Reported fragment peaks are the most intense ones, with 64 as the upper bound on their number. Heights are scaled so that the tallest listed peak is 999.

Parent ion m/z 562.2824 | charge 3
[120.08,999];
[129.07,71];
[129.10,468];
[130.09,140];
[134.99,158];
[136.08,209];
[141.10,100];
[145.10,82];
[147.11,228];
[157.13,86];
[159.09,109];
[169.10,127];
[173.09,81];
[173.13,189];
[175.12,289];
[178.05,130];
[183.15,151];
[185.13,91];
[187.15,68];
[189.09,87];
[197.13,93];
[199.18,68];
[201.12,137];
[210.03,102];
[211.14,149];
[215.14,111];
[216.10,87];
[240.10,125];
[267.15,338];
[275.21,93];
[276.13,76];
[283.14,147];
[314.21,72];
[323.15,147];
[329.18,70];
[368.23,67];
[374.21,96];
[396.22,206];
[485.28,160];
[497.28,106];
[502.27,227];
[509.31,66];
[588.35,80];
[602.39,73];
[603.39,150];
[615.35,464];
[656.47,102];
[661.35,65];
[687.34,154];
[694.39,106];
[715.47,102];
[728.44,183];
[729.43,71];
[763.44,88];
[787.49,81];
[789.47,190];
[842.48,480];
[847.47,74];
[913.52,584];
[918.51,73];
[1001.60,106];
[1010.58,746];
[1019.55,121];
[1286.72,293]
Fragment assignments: y1 +K 147.11; y2 +K 275.21; y5 +SQI 603.39; y6 +W 789.47; y7 +E 918.51; y8 +T 1019.55; y1-H2O 129.10; y1-NH3 130.09; y11-NH3++ 687.34; a2 267.15; internal SQI 329.18; Imm-F 120.08; Imm-W 159.09
Peptide call: FFQNETEWSQIKK (fairly high)
PTMs: none
Elemental formula: C78H113N19O23
Monoisotopic mass: 1683.8257 Da
Matched intensity: 29%
Bonds covered: 6 of 12
Protein: CTP synthase 1 (URA7, P28274)
Protein's organism: Saccharomyces cerevisiae
Neutral mass: 1683.825 Da
Order taken from the database: F1-E5, S9-I11

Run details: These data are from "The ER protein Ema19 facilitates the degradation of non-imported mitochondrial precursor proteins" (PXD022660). The study covers Chlamydomonas reinhardtii and Saccharomyces cerevisiae. Yeast grown in full glucose medium, glass-bead lysis, GFP-Trap pull-down, on-bead trypsin digest, C18 stage tips; 30 cm C18 column, 90 min gradient, Q Exactive HF, data-dependent top15 HCD. Conditions of this sample: material: cell lysate; medium: full medium with 2% glucose; extract: GFP-Trap co-immunoprecipitation, on-bead tryptic digest. Digestion was done with trypsin. Measurements were performed with Q Exactive HF as the instrument. Note that fragments of known charge are reported as if singly charged.